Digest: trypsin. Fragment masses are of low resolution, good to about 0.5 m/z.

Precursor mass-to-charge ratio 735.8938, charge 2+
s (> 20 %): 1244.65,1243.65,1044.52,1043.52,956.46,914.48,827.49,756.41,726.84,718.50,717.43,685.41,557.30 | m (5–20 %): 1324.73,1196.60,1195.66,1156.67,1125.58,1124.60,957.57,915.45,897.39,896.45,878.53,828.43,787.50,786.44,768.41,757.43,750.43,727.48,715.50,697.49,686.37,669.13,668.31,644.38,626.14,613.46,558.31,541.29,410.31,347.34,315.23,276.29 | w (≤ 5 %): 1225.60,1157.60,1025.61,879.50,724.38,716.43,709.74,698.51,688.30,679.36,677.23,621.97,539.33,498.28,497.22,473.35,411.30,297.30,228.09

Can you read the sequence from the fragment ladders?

Precursor m/z 735.8938 at 2+ works out to 1469.773 Da neutral mass.

y series, read from the C-terminus, beginning at water plus a proton (19.018):
y2 276.29: +257.27 = a gap, perhaps A + W, or E + K/Q, or R + T
y3 347.34: +71.05 = A
y5 557.30: +209.96 = a gap, perhaps L/I + P
y6 685.41: +128.11 = K/Q
y7 756.41: +71.00 = A
y8 827.49: +71.08 = A
y9 956.46: +128.97 = E
y10 1043.52: +87.06 = S
y11 1156.67: +113.15 = L/I
y12 1243.65: +86.98 = S
Interval from the last y ion to the full peptide (MH+): 227.13 = a gap, perhaps A + R, or K/Q + V, or L/I + N

b ladder, read from the N-terminal end, beginning with a proton (1.007):
b2 228.09: +227.08 = a gap, perhaps A + R, or K/Q + V, or L/I + N
b3 315.23: +87.14 = S
b 644.38: +329.15 = a stretch of undetermined residues
b 715.50: +71.12 = A
b 786.44: +70.94 = A
b 914.48: +128.04 = K/Q
b 1124.60: +210.12 = a gap, perhaps L/I + P
b 1195.66: +71.06 = A
b 1324.73: +129.07 = E
Gap from the last b ion to MH+ - H2O: 128.04 = K/Q

These singly charged ions give only part of the sequence: [gap 227.08]SLSEAA(K/Q)[gap 210.12]AE(K/Q). L stands for leucine or isoleucine, which have the same mass.

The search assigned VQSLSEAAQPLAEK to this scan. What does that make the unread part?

227.08 Da is VQ, whose residues add up to 227.127.
210.12 Da is PL, whose residues add up to 210.137.
Its calculated mass is 1469.773 Da, and the precursor gives 1469.773.

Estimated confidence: confident
Annotated peaks:
- 228.09: b2+
- 276.29: y2+
- 297.30: b3-H2O+
- 315.23: b3+
- 347.34: y3+
- 410.31: b4-H2O+
- 497.22: b5-H2O+
- 539.33: y5-H2O+
- 557.30: y5+
- 558.31: y5+ M+1
- 613.46: y12-H2O++
- 644.38: b6+
- 668.31: y6-NH3+
- 685.41: y6+
- 686.37: y6+ M+1
- 697.49: b7-H2O+
- 715.50: b7+
- 716.43: b7+ M+1
- 726.84: precursor-H2O++
- 756.41: y7+
- 757.43: y7+ M+1
- 768.41: b8-H2O+
- 786.44: b8+
- 787.50: b8+ M+1
- 827.49: y8+
- 828.43: y8+ M+1
- 896.45: b9-H2O+
- 897.39: b9-H2O+ M+1
- 914.48: b9+
- 915.45: b9+ M+1
- 956.46: y9+
- 957.57: y9+ M+1
- 1025.61: y10-H2O+
- 1043.52: y10+
- 1044.52: y10+ M+1
- 1124.60: b11+
- 1156.67: y11+
- 1157.60: y11+ M+1
- 1195.66: b12+
- 1196.60: b12+ M+1
- 1225.60: y12-H2O+
- 1243.65: y12+
- 1244.65: y12+ M+1
- 1324.73: b13+